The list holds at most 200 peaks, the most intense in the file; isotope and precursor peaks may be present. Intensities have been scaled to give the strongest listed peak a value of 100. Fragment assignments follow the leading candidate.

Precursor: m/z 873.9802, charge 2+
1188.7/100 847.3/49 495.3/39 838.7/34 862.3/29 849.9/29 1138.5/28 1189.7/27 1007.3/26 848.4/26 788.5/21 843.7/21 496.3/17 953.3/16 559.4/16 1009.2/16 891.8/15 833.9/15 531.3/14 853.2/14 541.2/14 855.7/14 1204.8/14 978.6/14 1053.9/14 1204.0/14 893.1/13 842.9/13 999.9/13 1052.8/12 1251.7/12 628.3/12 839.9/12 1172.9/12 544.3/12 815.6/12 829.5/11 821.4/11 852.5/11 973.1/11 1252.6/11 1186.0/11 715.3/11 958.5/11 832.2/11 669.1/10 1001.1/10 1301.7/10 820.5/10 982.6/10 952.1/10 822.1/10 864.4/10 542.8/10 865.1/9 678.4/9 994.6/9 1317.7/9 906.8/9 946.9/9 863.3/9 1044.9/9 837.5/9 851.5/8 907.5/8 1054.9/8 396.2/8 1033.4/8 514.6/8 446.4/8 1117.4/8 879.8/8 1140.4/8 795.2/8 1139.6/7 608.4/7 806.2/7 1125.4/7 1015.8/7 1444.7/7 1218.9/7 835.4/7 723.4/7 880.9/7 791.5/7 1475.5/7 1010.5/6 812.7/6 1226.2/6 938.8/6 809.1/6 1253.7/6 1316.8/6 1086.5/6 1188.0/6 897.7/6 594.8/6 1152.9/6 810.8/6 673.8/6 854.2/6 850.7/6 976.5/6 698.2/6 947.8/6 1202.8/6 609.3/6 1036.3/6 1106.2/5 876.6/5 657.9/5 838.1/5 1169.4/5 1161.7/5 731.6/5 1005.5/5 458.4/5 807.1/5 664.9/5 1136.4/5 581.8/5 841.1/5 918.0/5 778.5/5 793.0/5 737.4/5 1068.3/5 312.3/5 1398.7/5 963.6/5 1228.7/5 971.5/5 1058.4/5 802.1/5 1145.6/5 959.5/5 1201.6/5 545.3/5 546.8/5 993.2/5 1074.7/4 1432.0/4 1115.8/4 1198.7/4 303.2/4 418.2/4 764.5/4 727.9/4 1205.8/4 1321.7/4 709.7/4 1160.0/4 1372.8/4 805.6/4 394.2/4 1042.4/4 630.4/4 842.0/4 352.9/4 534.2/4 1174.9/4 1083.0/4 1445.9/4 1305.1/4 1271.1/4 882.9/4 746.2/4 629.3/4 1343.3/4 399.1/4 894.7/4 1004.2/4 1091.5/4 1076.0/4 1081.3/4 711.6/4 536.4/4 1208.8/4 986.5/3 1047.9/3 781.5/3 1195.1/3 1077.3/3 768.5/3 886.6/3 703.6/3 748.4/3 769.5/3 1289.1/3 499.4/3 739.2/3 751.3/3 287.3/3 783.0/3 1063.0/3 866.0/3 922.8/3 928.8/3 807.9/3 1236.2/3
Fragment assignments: 303.2 y2, 446.4 b5, 531.3 a6, 544.3 y4, 545.3 y4 13C, 559.4 b6, 628.3 a7, 820.5 y6, 838.7 b9-H2O, 839.9 b9-H2O 13C, 865.1 prec-H2O^2, 891.8 y7, 978.6 y8, 1188.7 y10, 1189.7 y10 13C, 1301.7 y11, 1316.8 b13, 1372.8 y12
Call: GLGFALPLSAFEIQQR
Match confidence: 99%
Modified residues: none | Chemical formula: C81H127N21O22 | Theoretical neutral mass: 1745.9465 Da | Precursor mass error: -0.3 ppm | Matched intensity: 18% | Bond coverage: 9 of 15 | From protein: 4'-phosphopantetheinyl transferase domain-containing protein (B2M23_04735, A0AAC9W296) | Location: 132-147 | Taxon: Eubacterium limosum | Measured neutral mass: 1745.946 Da | Order not fixed by the main ion series: G1-F4, P7-L8, F11-E12, Q15-R16

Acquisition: The sample was taken from Eubacterium limosum. The digest was prepared with trypsin. Acquisition was done on Orbitrap Fusion. Expect fragment mass errors of up to 0.5 m/z.